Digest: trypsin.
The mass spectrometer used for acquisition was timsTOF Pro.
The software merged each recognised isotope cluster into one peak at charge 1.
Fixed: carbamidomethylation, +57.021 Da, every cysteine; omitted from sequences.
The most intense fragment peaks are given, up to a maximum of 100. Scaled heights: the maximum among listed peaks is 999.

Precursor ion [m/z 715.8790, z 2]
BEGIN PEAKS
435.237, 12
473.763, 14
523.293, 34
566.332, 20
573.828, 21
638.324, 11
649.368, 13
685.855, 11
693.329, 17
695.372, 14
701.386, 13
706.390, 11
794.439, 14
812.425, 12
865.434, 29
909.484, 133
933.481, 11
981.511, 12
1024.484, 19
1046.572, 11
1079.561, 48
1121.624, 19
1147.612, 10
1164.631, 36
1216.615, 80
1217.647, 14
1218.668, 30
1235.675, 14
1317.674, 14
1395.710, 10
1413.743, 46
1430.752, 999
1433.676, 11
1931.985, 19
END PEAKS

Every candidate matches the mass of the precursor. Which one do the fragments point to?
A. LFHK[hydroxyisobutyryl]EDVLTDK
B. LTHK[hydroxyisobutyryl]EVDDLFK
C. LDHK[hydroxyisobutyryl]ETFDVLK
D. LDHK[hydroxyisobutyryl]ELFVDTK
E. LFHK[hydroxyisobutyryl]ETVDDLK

Select B (LTHK[hydroxyisobutyryl]EVDDLFK). For the b and y ions, the match counts are 1 for A, 9 for B, 1 for C, 1 for D and 1 for E.

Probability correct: 90%
Explained peaks:
- 865.434: y7
- 1079.561: y8
- 1216.615: y9
- 1317.674: y10
- 566.332: b4
- 695.372: b5
- 794.439: b6
- 909.484: b7
- 1024.484: b8
- 1430.752: p